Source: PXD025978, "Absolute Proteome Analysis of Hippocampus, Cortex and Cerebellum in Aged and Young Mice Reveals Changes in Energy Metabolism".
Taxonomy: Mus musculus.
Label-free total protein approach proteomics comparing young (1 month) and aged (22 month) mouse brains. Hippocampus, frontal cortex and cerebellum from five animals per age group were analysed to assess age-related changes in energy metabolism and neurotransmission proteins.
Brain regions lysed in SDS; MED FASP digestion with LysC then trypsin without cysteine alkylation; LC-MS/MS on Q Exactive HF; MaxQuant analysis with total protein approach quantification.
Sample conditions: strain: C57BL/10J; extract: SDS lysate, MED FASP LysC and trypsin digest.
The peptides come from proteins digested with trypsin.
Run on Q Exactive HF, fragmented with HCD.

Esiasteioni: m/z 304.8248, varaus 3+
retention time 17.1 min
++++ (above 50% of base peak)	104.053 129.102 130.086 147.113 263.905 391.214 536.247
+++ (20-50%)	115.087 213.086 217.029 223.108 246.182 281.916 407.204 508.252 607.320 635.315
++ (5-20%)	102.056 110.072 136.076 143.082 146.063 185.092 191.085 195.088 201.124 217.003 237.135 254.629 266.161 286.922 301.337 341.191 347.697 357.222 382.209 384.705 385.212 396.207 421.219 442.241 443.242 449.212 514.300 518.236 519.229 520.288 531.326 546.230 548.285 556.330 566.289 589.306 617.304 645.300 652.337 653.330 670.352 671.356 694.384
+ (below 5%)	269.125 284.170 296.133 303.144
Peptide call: MSYREVK
ID confidence: almost certain, 99%
Formula: C39H65N11O12S
Calculated monoisotopic mass: 911.4535 Da
Share of listed intensity explained: 51%
Backbone bonds with an ion: 5 of 6
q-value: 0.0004
Organism: Mus musculus
Precursor neutral mass: 911.453 Da
Order taken from the database: R4-E5
Fragment annotation: imm(E) (102.056) | imm(M) (104.053) | y(1)-H2O (129.102) | y(1)-NH3 (130.086) | imm(Y) (136.076) | y(1) (147.113) | a(2) (191.085) | y(2) (246.182) | y(4)^2 (266.161) | y(5)^2 (347.697) | y(6)-H2O^2 (382.209) | y(6)^2 (391.214) | int(SYR) (407.204) | int(YRE) (449.212) | y(4)-NH3 (514.300) | y(4) (531.326) | int(SYRE) (536.247) | int(YREV) (548.285) | y(5) (694.384)